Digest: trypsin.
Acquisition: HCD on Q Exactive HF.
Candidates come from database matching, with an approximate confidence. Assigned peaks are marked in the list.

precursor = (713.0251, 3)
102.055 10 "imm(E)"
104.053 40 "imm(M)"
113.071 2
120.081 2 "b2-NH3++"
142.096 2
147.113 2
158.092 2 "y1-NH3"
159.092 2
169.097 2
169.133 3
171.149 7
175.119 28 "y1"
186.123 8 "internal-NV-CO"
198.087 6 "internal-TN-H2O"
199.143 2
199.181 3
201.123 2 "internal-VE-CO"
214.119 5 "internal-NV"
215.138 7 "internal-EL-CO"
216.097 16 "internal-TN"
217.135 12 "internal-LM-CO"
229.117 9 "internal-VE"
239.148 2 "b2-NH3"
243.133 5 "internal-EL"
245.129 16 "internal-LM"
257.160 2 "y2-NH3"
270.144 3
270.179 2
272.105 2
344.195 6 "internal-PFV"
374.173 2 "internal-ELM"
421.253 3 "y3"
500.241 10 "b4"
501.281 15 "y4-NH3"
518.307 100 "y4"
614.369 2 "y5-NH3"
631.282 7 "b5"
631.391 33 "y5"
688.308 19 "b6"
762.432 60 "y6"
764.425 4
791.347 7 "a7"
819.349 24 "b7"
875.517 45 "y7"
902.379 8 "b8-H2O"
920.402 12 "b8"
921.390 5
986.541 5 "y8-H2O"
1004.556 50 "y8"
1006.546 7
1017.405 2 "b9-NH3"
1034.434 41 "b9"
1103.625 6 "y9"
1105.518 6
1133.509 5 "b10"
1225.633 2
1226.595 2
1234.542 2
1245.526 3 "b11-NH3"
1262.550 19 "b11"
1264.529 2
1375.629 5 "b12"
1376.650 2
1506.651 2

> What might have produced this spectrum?
VREDMGMTNVELMIPFVR [99%]

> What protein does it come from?
pyruvate, water dikinase (PCOR1329_LOCUS41123, A0ABN9TR41, Prorocentrum cordatum), residues 765 to 782 (shared; other genes: 7).

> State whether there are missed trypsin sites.
n = 1; after R2.